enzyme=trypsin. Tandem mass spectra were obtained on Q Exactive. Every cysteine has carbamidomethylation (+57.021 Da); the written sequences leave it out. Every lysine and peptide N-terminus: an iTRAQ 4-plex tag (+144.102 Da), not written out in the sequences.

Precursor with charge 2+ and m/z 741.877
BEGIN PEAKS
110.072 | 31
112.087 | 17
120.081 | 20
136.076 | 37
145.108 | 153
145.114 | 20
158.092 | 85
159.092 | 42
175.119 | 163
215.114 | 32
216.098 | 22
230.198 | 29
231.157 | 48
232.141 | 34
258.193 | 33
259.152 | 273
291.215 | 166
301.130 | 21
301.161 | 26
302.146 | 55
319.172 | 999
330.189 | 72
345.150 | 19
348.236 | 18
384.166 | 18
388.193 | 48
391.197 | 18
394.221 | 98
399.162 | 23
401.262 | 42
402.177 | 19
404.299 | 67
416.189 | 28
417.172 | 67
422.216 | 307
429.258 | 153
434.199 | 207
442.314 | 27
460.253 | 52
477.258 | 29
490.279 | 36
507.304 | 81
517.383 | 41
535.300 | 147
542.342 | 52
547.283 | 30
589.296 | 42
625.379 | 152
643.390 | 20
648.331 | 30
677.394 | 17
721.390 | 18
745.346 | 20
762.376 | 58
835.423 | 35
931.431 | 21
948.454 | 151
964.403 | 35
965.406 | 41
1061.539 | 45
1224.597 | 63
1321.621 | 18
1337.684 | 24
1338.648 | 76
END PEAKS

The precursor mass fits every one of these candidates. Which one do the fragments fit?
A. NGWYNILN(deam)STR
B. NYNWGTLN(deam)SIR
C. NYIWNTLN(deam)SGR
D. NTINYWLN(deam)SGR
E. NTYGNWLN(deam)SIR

C, i.e. NYIWNTLN(deam)SGR.

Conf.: near certain, 99%
Peak annotations: Imm-R-NH3 (112.09) | Imm-Y (136.08) | tag ion (145.11) | y_1-NH3 (158.09) | Imm-W (159.09) | y_1 (175.12) | y_2-NH3 (215.11) | int. NT (216.10) | a_1 (231.16) | y_2 (232.14) | b_1 (259.15) | int. WN (301.13) | y_3-H2O (301.16) | y_3-NH3 (302.15) | y_3 (319.17) | int. WNT-H2O (384.17) | a_2 (394.22) | int. WNT (402.18) | y_4-H2O (416.19) | y_4-NH3 (417.17) | b_2 (422.22) | y_4 (434.20) | a_3 (507.30) | b_3 (535.30) | y_5 (547.28) | y_6 (648.33) | y_7-NH3 (745.35) | y_7 (762.38) | b_5 (835.42) | y_8-NH3 (931.43) | y_8 (948.45) | y_9 (1061.54) | y_10 (1224.60)